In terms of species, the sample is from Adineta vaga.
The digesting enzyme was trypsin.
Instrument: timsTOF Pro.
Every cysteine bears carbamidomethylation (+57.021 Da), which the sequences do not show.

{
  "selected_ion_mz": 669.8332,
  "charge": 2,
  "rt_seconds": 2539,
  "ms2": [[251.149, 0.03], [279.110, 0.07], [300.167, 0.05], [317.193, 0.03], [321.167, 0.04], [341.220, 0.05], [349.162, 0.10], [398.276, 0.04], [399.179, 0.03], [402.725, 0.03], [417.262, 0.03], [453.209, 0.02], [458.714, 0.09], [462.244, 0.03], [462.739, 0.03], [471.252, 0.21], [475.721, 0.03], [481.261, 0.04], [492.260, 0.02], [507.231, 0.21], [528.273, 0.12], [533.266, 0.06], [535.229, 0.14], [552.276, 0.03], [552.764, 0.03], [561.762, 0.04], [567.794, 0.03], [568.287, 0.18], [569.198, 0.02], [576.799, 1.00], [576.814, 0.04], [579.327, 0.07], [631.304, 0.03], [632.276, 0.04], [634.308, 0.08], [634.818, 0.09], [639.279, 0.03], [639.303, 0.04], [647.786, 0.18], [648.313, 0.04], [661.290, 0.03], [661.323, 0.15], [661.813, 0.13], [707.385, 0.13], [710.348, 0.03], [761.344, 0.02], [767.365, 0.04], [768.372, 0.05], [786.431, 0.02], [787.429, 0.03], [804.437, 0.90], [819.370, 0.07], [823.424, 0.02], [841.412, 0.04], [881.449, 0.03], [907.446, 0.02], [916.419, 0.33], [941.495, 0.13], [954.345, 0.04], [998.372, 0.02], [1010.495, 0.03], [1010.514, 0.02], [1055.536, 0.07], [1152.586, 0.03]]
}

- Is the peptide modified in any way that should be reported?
  Modifications to report: none.

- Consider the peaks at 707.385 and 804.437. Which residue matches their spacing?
  The separation is 97.052, consistent with proline (P) at residue mass 97.053.

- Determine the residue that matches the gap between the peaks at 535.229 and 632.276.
  The spacing comes out at 97.047. That corresponds to proline (P), residue mass 97.053.

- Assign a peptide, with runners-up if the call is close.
  #1 ADPNHPQYVAAR, probability 0.99

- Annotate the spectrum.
  y3-NH3 300.17
y3 317.19
int(PNH) 349.16
y7++ 402.73
y8-NH3++ 462.74
y8++ 471.25
a5 507.23
y9++ 528.27
b5 535.23
y10-NH3++ 568.29
y10++ 576.80
y5 579.33
b6 632.28
y11++ 634.31
p-NH3++ 661.32
y6 707.39
y7 804.44
y8 941.50
y9 1055.54
y10 1152.59